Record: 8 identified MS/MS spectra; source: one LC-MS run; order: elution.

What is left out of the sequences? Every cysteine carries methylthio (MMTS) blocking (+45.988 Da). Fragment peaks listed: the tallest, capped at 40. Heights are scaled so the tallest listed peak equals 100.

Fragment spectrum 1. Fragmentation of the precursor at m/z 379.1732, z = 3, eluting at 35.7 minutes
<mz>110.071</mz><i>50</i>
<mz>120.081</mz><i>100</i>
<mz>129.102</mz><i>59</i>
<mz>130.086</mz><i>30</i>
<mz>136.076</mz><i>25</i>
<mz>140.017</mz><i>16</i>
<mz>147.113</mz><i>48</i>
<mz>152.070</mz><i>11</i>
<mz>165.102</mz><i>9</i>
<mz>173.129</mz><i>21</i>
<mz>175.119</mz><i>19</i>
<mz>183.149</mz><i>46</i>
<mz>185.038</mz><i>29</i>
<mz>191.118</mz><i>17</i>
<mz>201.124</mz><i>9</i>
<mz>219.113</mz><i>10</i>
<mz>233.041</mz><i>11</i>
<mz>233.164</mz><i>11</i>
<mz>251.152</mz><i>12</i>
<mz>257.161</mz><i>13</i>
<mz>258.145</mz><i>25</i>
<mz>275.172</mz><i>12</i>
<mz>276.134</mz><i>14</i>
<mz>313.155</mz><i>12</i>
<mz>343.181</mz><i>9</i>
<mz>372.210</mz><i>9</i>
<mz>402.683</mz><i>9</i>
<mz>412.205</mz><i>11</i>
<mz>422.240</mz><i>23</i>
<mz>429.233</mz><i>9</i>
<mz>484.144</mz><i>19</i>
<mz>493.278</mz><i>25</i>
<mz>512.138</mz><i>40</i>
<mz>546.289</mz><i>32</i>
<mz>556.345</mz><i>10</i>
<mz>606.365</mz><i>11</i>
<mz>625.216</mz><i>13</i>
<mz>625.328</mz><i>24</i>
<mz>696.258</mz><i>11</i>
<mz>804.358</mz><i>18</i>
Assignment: ECNHLAFQK [secure]
Error: +2.4 ppm
Observed mass: 1134.498 Da
Order taken from the database: E1-C2
Ion assignments:
<mz>110.071</mz><i>50</i> (H immonium)
<mz>120.081</mz><i>100</i> (F immonium)
<mz>129.102</mz><i>59</i> (y1-H2O)
<mz>130.086</mz><i>30</i> (y1-NH3)
<mz>136.076</mz><i>25</i> (unassigned)
<mz>140.017</mz><i>16</i> (unassigned)
<mz>147.113</mz><i>48</i> (y1)
<mz>152.070</mz><i>11</i> (unassigned)
<mz>165.102</mz><i>9</i> (unassigned)
<mz>173.129</mz><i>21</i> (unassigned)
<mz>175.119</mz><i>19</i> (unassigned)
<mz>183.149</mz><i>46</i> (unassigned)
<mz>185.038</mz><i>29</i> (unassigned)
<mz>191.118</mz><i>17</i> (AF-CO internal)
<mz>201.124</mz><i>9</i> (unassigned)
<mz>219.113</mz><i>10</i> (AF internal)
<mz>233.041</mz><i>11</i> (unassigned)
<mz>233.164</mz><i>11</i> (unassigned)
<mz>251.152</mz><i>12</i> (HL internal)
<mz>257.161</mz><i>13</i> (y2-H2O)
<mz>258.145</mz><i>25</i> (y2-NH3)
<mz>275.172</mz><i>12</i> (y2)
<mz>276.134</mz><i>14</i> (FQ internal)
<mz>313.155</mz><i>12</i> (unassigned)
<mz>343.181</mz><i>9</i> (unassigned)
<mz>372.210</mz><i>9</i> (y6²⁺)
<mz>402.683</mz><i>9</i> (unassigned)
<mz>412.205</mz><i>11</i> (unassigned)
<mz>422.240</mz><i>23</i> (y3)
<mz>429.233</mz><i>9</i> (y7²⁺)
<mz>484.144</mz><i>19</i> (unassigned)
<mz>493.278</mz><i>25</i> (y4)
<mz>512.138</mz><i>40</i> (b4-H2O)
<mz>546.289</mz><i>32</i> (unassigned)
<mz>556.345</mz><i>10</i> (unassigned)
<mz>606.365</mz><i>11</i> (y5)
<mz>625.216</mz><i>13</i> (b5-H2O)
<mz>625.328</mz><i>24</i> (unassigned)
<mz>696.258</mz><i>11</i> (b6-H2O)
<mz>804.358</mz><i>18</i> (unassigned)

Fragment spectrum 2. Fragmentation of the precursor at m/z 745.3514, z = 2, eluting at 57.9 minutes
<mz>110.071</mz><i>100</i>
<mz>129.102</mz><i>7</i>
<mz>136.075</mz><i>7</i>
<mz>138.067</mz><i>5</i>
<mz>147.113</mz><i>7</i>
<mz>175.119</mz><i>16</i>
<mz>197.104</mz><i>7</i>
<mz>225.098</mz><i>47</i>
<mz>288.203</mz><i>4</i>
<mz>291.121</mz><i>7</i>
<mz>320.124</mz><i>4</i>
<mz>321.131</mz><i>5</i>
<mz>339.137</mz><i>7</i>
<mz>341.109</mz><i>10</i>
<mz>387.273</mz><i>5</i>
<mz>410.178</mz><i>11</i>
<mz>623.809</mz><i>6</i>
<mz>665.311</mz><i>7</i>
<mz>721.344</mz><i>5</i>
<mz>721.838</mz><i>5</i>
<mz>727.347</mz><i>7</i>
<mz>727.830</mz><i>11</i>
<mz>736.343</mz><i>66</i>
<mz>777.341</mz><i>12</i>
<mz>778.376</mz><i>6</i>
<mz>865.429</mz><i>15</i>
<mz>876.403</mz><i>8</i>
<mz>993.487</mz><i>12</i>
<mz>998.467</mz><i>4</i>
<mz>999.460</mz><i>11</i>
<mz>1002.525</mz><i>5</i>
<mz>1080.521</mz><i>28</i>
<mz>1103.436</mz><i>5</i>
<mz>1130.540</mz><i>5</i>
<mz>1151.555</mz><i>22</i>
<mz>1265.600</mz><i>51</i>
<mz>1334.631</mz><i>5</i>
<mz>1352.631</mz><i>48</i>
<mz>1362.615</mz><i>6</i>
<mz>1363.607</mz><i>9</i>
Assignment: HSNASQSLCEIVR [secure]
Error: +4.6 ppm
Organism: Rattus norvegicus
Observed mass: 1488.688 Da
Order taken from the database: S7-L8, C9-E10, I11-V12
Ion assignments:
<mz>110.071</mz><i>100</i> (H immonium)
<mz>129.102</mz><i>7</i> (unassigned)
<mz>136.075</mz><i>7</i> (unassigned)
<mz>138.067</mz><i>5</i> (unassigned)
<mz>147.113</mz><i>7</i> (unassigned)
<mz>175.119</mz><i>16</i> (y1)
<mz>197.104</mz><i>7</i> (a2)
<mz>225.098</mz><i>47</i> (b2)
<mz>288.203</mz><i>4</i> (unassigned)
<mz>291.121</mz><i>7</i> (unassigned)
<mz>320.124</mz><i>4</i> (unassigned)
<mz>321.131</mz><i>5</i> (b3-H2O)
<mz>339.137</mz><i>7</i> (b3)
<mz>341.109</mz><i>10</i> (unassigned)
<mz>387.273</mz><i>5</i> (y3)
<mz>410.178</mz><i>11</i> (b4)
<mz>623.809</mz><i>6</i> (unassigned)
<mz>665.311</mz><i>7</i> (y5)
<mz>721.344</mz><i>5</i> (unassigned)
<mz>721.838</mz><i>5</i> (unassigned)
<mz>727.347</mz><i>7</i> (unassigned)
<mz>727.830</mz><i>11</i> (unassigned)
<mz>736.343</mz><i>66</i> (precursor-H2O²⁺)
<mz>777.341</mz><i>12</i> (unassigned)
<mz>778.376</mz><i>6</i> (unassigned)
<mz>865.429</mz><i>15</i> (y7)
<mz>876.403</mz><i>8</i> (unassigned)
<mz>993.487</mz><i>12</i> (y8)
<mz>998.467</mz><i>4</i> (unassigned)
<mz>999.460</mz><i>11</i> (unassigned)
<mz>1002.525</mz><i>5</i> (unassigned)
<mz>1080.521</mz><i>28</i> (y9)
<mz>1103.436</mz><i>5</i> (unassigned)
<mz>1130.540</mz><i>5</i> (unassigned)
<mz>1151.555</mz><i>22</i> (y10)
<mz>1265.600</mz><i>51</i> (y11)
<mz>1334.631</mz><i>5</i> (y12-H2O)
<mz>1352.631</mz><i>48</i> (y12)
<mz>1362.615</mz><i>6</i> (unassigned)
<mz>1363.607</mz><i>9</i> (unassigned)

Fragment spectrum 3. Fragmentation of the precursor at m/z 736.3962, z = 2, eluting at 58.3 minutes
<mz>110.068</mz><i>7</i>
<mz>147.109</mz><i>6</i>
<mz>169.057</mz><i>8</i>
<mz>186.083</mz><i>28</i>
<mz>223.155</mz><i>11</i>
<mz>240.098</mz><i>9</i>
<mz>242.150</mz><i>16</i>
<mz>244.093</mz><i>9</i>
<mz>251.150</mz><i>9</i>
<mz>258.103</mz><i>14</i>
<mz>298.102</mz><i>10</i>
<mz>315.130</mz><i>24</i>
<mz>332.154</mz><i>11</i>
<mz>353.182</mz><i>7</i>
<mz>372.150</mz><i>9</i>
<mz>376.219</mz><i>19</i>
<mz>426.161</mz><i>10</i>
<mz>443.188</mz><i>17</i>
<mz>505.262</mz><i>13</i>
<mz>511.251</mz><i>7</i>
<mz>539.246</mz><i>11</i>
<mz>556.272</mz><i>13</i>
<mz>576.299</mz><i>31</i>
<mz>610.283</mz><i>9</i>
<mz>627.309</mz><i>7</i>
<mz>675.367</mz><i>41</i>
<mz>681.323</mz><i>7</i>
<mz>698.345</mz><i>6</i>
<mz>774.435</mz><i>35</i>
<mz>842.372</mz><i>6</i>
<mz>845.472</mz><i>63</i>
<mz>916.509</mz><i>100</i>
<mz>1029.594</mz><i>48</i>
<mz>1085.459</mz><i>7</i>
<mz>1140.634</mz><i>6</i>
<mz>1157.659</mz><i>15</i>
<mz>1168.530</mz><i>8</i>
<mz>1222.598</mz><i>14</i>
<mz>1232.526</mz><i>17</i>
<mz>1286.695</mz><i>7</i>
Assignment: ANEQLAAVVAETQK [secure]
Error: +6.8 ppm
Organism: Rattus norvegicus
Observed mass: 1470.778 Da
Order taken from the database: A1-N2, T12-K14
Ion assignments:
<mz>110.068</mz><i>7</i> (unassigned)
<mz>147.109</mz><i>6</i> (unassigned)
<mz>169.057</mz><i>8</i> (unassigned)
<mz>186.083</mz><i>28</i> (unassigned)
<mz>223.155</mz><i>11</i> (unassigned)
<mz>240.098</mz><i>9</i> (unassigned)
<mz>242.150</mz><i>16</i> (QL internal)
<mz>244.093</mz><i>9</i> (NE internal)
<mz>251.150</mz><i>9</i> (unassigned)
<mz>258.103</mz><i>14</i> (unassigned)
<mz>298.102</mz><i>10</i> (b3-NH3)
<mz>315.130</mz><i>24</i> (b3)
<mz>332.154</mz><i>11</i> (unassigned)
<mz>353.182</mz><i>7</i> (unassigned)
<mz>372.150</mz><i>9</i> (NEQ internal)
<mz>376.219</mz><i>19</i> (y3)
<mz>426.161</mz><i>10</i> (b4-NH3)
<mz>443.188</mz><i>17</i> (b4)
<mz>505.262</mz><i>13</i> (y4)
<mz>511.251</mz><i>7</i> (unassigned)
<mz>539.246</mz><i>11</i> (b5-NH3)
<mz>556.272</mz><i>13</i> (b5)
<mz>576.299</mz><i>31</i> (y5)
<mz>610.283</mz><i>9</i> (b6-NH3)
<mz>627.309</mz><i>7</i> (b6)
<mz>675.367</mz><i>41</i> (y6)
<mz>681.323</mz><i>7</i> (b7-NH3)
<mz>698.345</mz><i>6</i> (b7)
<mz>774.435</mz><i>35</i> (y7)
<mz>842.372</mz><i>6</i> (unassigned)
<mz>845.472</mz><i>63</i> (y8)
<mz>916.509</mz><i>100</i> (y9)
<mz>1029.594</mz><i>48</i> (y10)
<mz>1085.459</mz><i>7</i> (unassigned)
<mz>1140.634</mz><i>6</i> (y11-NH3)
<mz>1157.659</mz><i>15</i> (y11)
<mz>1168.530</mz><i>8</i> (unassigned)
<mz>1222.598</mz><i>14</i> (unassigned)
<mz>1232.526</mz><i>17</i> (unassigned)
<mz>1286.695</mz><i>7</i> (y12)

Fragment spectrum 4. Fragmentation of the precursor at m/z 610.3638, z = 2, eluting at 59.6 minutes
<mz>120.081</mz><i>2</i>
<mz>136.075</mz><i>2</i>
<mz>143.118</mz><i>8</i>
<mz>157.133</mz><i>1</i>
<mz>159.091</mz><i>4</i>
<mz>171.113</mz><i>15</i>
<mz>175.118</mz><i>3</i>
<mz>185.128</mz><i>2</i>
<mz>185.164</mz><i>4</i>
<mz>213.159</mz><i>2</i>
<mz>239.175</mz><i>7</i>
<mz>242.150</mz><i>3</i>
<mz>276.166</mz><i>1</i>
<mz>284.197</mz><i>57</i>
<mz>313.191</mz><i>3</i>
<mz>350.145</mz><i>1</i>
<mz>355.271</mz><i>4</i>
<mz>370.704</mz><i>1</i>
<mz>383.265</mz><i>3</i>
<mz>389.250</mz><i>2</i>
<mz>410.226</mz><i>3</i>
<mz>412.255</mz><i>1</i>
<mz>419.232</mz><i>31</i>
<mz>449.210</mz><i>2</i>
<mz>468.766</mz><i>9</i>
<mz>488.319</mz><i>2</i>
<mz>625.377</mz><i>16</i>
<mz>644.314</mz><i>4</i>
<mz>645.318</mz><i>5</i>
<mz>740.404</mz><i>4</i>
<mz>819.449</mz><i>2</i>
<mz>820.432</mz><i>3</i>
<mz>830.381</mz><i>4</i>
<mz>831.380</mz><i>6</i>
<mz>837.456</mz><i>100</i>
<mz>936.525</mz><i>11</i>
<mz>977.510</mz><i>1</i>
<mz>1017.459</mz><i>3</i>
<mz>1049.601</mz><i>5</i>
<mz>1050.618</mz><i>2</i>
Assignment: GLLVPDHVITR [secure]
Error: +3.8 ppm
Organism: Rattus norvegicus
Observed mass: 1218.713 Da
Order taken from the database: G1-L2
Ion assignments:
<mz>120.081</mz><i>2</i> (unassigned)
<mz>136.075</mz><i>2</i> (unassigned)
<mz>143.118</mz><i>8</i> (a2)
<mz>157.133</mz><i>1</i> (unassigned)
<mz>159.091</mz><i>4</i> (unassigned)
<mz>171.113</mz><i>15</i> (b2)
<mz>175.118</mz><i>3</i> (y1)
<mz>185.128</mz><i>2</i> (unassigned)
<mz>185.164</mz><i>4</i> (LV-CO internal)
<mz>213.159</mz><i>2</i> (LV internal)
<mz>239.175</mz><i>7</i> (unassigned)
<mz>242.150</mz><i>3</i> (unassigned)
<mz>276.166</mz><i>1</i> (y2)
<mz>284.197</mz><i>57</i> (b3)
<mz>313.191</mz><i>3</i> (y5²⁺)
<mz>350.145</mz><i>1</i> (PDH internal)
<mz>355.271</mz><i>4</i> (a4)
<mz>370.704</mz><i>1</i> (y6²⁺)
<mz>383.265</mz><i>3</i> (b4)
<mz>389.250</mz><i>2</i> (y3)
<mz>410.226</mz><i>3</i> (y7-H2O²⁺)
<mz>412.255</mz><i>1</i> (unassigned)
<mz>419.232</mz><i>31</i> (y7²⁺)
<mz>449.210</mz><i>2</i> (unassigned)
<mz>468.766</mz><i>9</i> (y8²⁺)
<mz>488.319</mz><i>2</i> (y4)
<mz>625.377</mz><i>16</i> (y5)
<mz>644.314</mz><i>4</i> (unassigned)
<mz>645.318</mz><i>5</i> (unassigned)
<mz>740.404</mz><i>4</i> (y6)
<mz>819.449</mz><i>2</i> (y7-H2O)
<mz>820.432</mz><i>3</i> (y7-NH3)
<mz>830.381</mz><i>4</i> (unassigned)
<mz>831.380</mz><i>6</i> (unassigned)
<mz>837.456</mz><i>100</i> (y7)
<mz>936.525</mz><i>11</i> (y8)
<mz>977.510</mz><i>1</i> (unassigned)
<mz>1017.459</mz><i>3</i> (unassigned)
<mz>1049.601</mz><i>5</i> (y9)
<mz>1050.618</mz><i>2</i> (unassigned)

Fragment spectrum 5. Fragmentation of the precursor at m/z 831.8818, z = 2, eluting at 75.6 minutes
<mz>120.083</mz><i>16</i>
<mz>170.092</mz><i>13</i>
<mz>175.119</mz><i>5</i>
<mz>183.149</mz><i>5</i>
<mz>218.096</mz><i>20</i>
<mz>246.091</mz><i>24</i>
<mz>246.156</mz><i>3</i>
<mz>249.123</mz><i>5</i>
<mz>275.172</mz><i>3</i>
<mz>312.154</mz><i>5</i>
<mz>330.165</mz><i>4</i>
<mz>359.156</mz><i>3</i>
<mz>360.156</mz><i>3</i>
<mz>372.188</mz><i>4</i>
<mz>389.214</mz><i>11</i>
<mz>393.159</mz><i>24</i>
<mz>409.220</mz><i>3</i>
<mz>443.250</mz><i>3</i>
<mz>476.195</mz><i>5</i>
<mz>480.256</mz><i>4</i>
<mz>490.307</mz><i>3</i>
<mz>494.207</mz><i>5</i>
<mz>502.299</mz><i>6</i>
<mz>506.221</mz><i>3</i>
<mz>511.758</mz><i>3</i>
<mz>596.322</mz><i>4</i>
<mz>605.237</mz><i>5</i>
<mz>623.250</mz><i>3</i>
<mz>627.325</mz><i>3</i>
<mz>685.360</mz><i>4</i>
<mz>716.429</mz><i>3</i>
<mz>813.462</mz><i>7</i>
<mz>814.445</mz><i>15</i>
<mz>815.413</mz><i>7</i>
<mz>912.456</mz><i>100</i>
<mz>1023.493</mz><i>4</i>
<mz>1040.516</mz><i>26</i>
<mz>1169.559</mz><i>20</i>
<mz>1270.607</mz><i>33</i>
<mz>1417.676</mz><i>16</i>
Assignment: NMFTEQPSTFAYAR [secure]
Error: -1.0 ppm
Organism: Rattus norvegicus
Observed mass: 1661.749 Da
Order taken from the database: N1-M2, S8-T9
Ion assignments:
<mz>120.083</mz><i>16</i> (F immonium)
<mz>170.092</mz><i>13</i> (unassigned)
<mz>175.119</mz><i>5</i> (y1)
<mz>183.149</mz><i>5</i> (unassigned)
<mz>218.096</mz><i>20</i> (a2)
<mz>246.091</mz><i>24</i> (b2)
<mz>246.156</mz><i>3</i> (y2)
<mz>249.123</mz><i>5</i> (FT internal)
<mz>275.172</mz><i>3</i> (unassigned)
<mz>312.154</mz><i>5</i> (unassigned)
<mz>330.165</mz><i>4</i> (unassigned)
<mz>359.156</mz><i>3</i> (TEQ internal)
<mz>360.156</mz><i>3</i> (unassigned)
<mz>372.188</mz><i>4</i> (unassigned)
<mz>389.214</mz><i>11</i> (unassigned)
<mz>393.159</mz><i>24</i> (b3)
<mz>409.220</mz><i>3</i> (y3)
<mz>443.250</mz><i>3</i> (unassigned)
<mz>476.195</mz><i>5</i> (b4-H2O)
<mz>480.256</mz><i>4</i> (y4)
<mz>490.307</mz><i>3</i> (unassigned)
<mz>494.207</mz><i>5</i> (b4)
<mz>502.299</mz><i>6</i> (unassigned)
<mz>506.221</mz><i>3</i> (FTEQ internal)
<mz>511.758</mz><i>3</i> (y9-H2O²⁺)
<mz>596.322</mz><i>4</i> (unassigned)
<mz>605.237</mz><i>5</i> (b5-H2O)
<mz>623.250</mz><i>3</i> (b5)
<mz>627.325</mz><i>3</i> (y5)
<mz>685.360</mz><i>4</i> (unassigned)
<mz>716.429</mz><i>3</i> (unassigned)
<mz>813.462</mz><i>7</i> (unassigned)
<mz>814.445</mz><i>15</i> (unassigned)
<mz>815.413</mz><i>7</i> (y7)
<mz>912.456</mz><i>100</i> (y8)
<mz>1023.493</mz><i>4</i> (y9-NH3)
<mz>1040.516</mz><i>26</i> (y9)
<mz>1169.559</mz><i>20</i> (y10)
<mz>1270.607</mz><i>33</i> (y11)
<mz>1417.676</mz><i>16</i> (y12)

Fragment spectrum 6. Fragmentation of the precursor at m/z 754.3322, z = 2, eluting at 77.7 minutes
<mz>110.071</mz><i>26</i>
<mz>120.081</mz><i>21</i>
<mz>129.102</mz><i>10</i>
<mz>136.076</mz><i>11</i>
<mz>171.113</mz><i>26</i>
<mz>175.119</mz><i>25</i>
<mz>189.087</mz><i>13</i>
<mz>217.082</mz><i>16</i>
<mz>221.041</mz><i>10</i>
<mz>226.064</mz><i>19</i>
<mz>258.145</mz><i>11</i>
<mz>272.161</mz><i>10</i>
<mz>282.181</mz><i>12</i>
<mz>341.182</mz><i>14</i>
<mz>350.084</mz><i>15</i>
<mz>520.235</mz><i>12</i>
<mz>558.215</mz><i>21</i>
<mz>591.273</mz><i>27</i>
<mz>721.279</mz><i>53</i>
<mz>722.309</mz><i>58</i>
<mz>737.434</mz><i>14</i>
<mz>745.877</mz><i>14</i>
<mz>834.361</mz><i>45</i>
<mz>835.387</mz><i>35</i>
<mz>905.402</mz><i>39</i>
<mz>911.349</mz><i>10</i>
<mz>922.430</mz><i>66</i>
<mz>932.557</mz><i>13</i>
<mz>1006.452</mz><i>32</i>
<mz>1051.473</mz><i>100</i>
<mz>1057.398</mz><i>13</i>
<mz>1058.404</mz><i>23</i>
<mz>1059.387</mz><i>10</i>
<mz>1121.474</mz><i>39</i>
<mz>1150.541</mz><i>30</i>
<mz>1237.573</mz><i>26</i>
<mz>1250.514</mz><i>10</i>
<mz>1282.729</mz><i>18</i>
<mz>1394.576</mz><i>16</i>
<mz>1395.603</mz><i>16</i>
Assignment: LGSEDTAIYYCAR [secure]
Error: +1.0 ppm
Observed mass: 1506.650 Da
Order taken from the database: Y10-A12
Ion assignments:
<mz>110.071</mz><i>26</i> (unassigned)
<mz>120.081</mz><i>21</i> (unassigned)
<mz>129.102</mz><i>10</i> (unassigned)
<mz>136.076</mz><i>11</i> (Y immonium)
<mz>171.113</mz><i>26</i> (b2)
<mz>175.119</mz><i>25</i> (y1)
<mz>189.087</mz><i>13</i> (unassigned)
<mz>217.082</mz><i>16</i> (unassigned)
<mz>221.041</mz><i>10</i> (unassigned)
<mz>226.064</mz><i>19</i> (unassigned)
<mz>258.145</mz><i>11</i> (b3)
<mz>272.161</mz><i>10</i> (unassigned)
<mz>282.181</mz><i>12</i> (unassigned)
<mz>341.182</mz><i>14</i> (unassigned)
<mz>350.084</mz><i>15</i> (unassigned)
<mz>520.235</mz><i>12</i> (unassigned)
<mz>558.215</mz><i>21</i> (y4)
<mz>591.273</mz><i>27</i> (unassigned)
<mz>721.279</mz><i>53</i> (y5)
<mz>722.309</mz><i>58</i> (unassigned)
<mz>737.434</mz><i>14</i> (unassigned)
<mz>745.877</mz><i>14</i> (unassigned)
<mz>834.361</mz><i>45</i> (y6)
<mz>835.387</mz><i>35</i> (unassigned)
<mz>905.402</mz><i>39</i> (y7)
<mz>911.349</mz><i>10</i> (unassigned)
<mz>922.430</mz><i>66</i> (unassigned)
<mz>932.557</mz><i>13</i> (unassigned)
<mz>1006.452</mz><i>32</i> (y8)
<mz>1051.473</mz><i>100</i> (unassigned)
<mz>1057.398</mz><i>13</i> (unassigned)
<mz>1058.404</mz><i>23</i> (unassigned)
<mz>1059.387</mz><i>10</i> (unassigned)
<mz>1121.474</mz><i>39</i> (y9)
<mz>1150.541</mz><i>30</i> (unassigned)
<mz>1237.573</mz><i>26</i> (unassigned)
<mz>1250.514</mz><i>10</i> (y10)
<mz>1282.729</mz><i>18</i> (unassigned)
<mz>1394.576</mz><i>16</i> (y12)
<mz>1395.603</mz><i>16</i> (unassigned)

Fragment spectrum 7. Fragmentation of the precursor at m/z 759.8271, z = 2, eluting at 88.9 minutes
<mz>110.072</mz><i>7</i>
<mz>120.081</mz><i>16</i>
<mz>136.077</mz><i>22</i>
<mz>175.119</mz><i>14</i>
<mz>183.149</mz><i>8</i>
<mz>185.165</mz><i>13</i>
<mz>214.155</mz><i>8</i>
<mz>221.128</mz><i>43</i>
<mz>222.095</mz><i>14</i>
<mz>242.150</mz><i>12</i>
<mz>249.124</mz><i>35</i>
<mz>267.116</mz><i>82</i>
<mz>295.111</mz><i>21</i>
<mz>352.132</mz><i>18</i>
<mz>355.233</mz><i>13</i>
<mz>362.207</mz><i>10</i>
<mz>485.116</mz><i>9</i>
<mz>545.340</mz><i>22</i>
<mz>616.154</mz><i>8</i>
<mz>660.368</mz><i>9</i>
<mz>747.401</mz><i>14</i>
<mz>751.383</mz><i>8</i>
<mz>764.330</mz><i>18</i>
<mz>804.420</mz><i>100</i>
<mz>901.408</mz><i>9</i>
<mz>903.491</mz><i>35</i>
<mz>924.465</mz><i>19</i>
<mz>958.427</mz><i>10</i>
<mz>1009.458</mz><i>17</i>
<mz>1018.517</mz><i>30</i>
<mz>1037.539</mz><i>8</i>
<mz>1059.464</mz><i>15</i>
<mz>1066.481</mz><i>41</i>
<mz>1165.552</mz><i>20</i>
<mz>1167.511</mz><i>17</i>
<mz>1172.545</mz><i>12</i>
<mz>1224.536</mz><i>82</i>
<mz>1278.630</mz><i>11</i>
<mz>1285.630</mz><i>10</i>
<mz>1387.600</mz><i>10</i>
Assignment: MYGCDVGSDGSLLR [secure]
Error: +5.5 ppm
Observed mass: 1517.640 Da
Order taken from the database: G10-L13
Ion assignments:
<mz>110.072</mz><i>7</i> (unassigned)
<mz>120.081</mz><i>16</i> (unassigned)
<mz>136.077</mz><i>22</i> (Y immonium)
<mz>175.119</mz><i>14</i> (y1)
<mz>183.149</mz><i>8</i> (unassigned)
<mz>185.165</mz><i>13</i> (unassigned)
<mz>214.155</mz><i>8</i> (unassigned)
<mz>221.128</mz><i>43</i> (unassigned)
<mz>222.095</mz><i>14</i> (unassigned)
<mz>242.150</mz><i>12</i> (unassigned)
<mz>249.124</mz><i>35</i> (unassigned)
<mz>267.116</mz><i>82</i> (a2)
<mz>295.111</mz><i>21</i> (b2)
<mz>352.132</mz><i>18</i> (b3)
<mz>355.233</mz><i>13</i> (unassigned)
<mz>362.207</mz><i>10</i> (unassigned)
<mz>485.116</mz><i>9</i> (YGCD internal)
<mz>545.340</mz><i>22</i> (y5)
<mz>616.154</mz><i>8</i> (b5)
<mz>660.368</mz><i>9</i> (y6)
<mz>747.401</mz><i>14</i> (y7)
<mz>751.383</mz><i>8</i> (unassigned)
<mz>764.330</mz><i>18</i> (unassigned)
<mz>804.420</mz><i>100</i> (y8)
<mz>901.408</mz><i>9</i> (unassigned)
<mz>903.491</mz><i>35</i> (y9)
<mz>924.465</mz><i>19</i> (unassigned)
<mz>958.427</mz><i>10</i> (unassigned)
<mz>1009.458</mz><i>17</i> (unassigned)
<mz>1018.517</mz><i>30</i> (y10)
<mz>1037.539</mz><i>8</i> (unassigned)
<mz>1059.464</mz><i>15</i> (unassigned)
<mz>1066.481</mz><i>41</i> (unassigned)
<mz>1165.552</mz><i>20</i> (unassigned)
<mz>1167.511</mz><i>17</i> (y11)
<mz>1172.545</mz><i>12</i> (unassigned)
<mz>1224.536</mz><i>82</i> (y12)
<mz>1278.630</mz><i>11</i> (unassigned)
<mz>1285.630</mz><i>10</i> (unassigned)
<mz>1387.600</mz><i>10</i> (y13)

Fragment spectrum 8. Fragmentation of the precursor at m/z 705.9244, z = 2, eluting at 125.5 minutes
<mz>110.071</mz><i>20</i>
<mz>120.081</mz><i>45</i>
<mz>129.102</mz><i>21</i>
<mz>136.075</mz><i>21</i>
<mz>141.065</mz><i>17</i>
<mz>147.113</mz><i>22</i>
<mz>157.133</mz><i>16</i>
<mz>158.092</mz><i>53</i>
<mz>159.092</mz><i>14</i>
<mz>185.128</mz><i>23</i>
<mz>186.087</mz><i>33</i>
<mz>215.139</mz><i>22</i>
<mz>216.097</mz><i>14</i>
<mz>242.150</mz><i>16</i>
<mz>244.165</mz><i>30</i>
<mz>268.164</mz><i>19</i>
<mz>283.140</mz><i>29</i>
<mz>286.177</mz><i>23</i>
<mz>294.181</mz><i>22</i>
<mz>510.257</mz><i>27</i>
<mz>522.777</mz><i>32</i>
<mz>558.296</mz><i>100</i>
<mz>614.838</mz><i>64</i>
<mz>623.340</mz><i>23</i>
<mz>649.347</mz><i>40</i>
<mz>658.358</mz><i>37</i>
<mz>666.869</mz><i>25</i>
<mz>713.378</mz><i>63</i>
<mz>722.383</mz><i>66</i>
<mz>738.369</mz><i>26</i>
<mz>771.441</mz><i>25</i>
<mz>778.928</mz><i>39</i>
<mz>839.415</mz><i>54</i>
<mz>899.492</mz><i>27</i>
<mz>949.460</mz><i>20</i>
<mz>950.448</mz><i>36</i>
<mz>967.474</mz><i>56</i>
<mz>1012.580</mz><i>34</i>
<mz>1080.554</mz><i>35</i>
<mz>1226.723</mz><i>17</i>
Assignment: IATLLQWLDLPK [probable]
Error: +4.3 ppm
Observed mass: 1409.834 Da
Order taken from the database: I1-A2, W7-L10
Ion assignments:
<mz>110.071</mz><i>20</i> (unassigned)
<mz>120.081</mz><i>45</i> (unassigned)
<mz>129.102</mz><i>21</i> (y1-H2O)
<mz>136.075</mz><i>21</i> (unassigned)
<mz>141.065</mz><i>17</i> (unassigned)
<mz>147.113</mz><i>22</i> (y1)
<mz>157.133</mz><i>16</i> (a2)
<mz>158.092</mz><i>53</i> (unassigned)
<mz>159.092</mz><i>14</i> (W immonium)
<mz>185.128</mz><i>23</i> (b2)
<mz>186.087</mz><i>33</i> (unassigned)
<mz>215.139</mz><i>22</i> (unassigned)
<mz>216.097</mz><i>14</i> (unassigned)
<mz>242.150</mz><i>16</i> (unassigned)
<mz>244.165</mz><i>30</i> (y2)
<mz>268.164</mz><i>19</i> (b3-H2O)
<mz>283.140</mz><i>29</i> (unassigned)
<mz>286.177</mz><i>23</i> (b3)
<mz>294.181</mz><i>22</i> (unassigned)
<mz>510.257</mz><i>27</i> (unassigned)
<mz>522.777</mz><i>32</i> (unassigned)
<mz>558.296</mz><i>100</i> (unassigned)
<mz>614.838</mz><i>64</i> (unassigned)
<mz>623.340</mz><i>23</i> (unassigned)
<mz>649.347</mz><i>40</i> (unassigned)
<mz>658.358</mz><i>37</i> (unassigned)
<mz>666.869</mz><i>25</i> (unassigned)
<mz>713.378</mz><i>63</i> (unassigned)
<mz>722.383</mz><i>66</i> (unassigned)
<mz>738.369</mz><i>26</i> (unassigned)
<mz>771.441</mz><i>25</i> (y6)
<mz>778.928</mz><i>39</i> (unassigned)
<mz>839.415</mz><i>54</i> (unassigned)
<mz>899.492</mz><i>27</i> (y7)
<mz>949.460</mz><i>20</i> (unassigned)
<mz>950.448</mz><i>36</i> (unassigned)
<mz>967.474</mz><i>56</i> (unassigned)
<mz>1012.580</mz><i>34</i> (y8)
<mz>1080.554</mz><i>35</i> (unassigned)
<mz>1226.723</mz><i>17</i> (y10)

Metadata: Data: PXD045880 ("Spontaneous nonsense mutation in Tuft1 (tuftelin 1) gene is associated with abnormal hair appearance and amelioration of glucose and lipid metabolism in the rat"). Organism(s): Rattus norvegicus. Peptides were produced with trypsin as the protease. Acquisition: HCD on Orbitrap Exploris 480.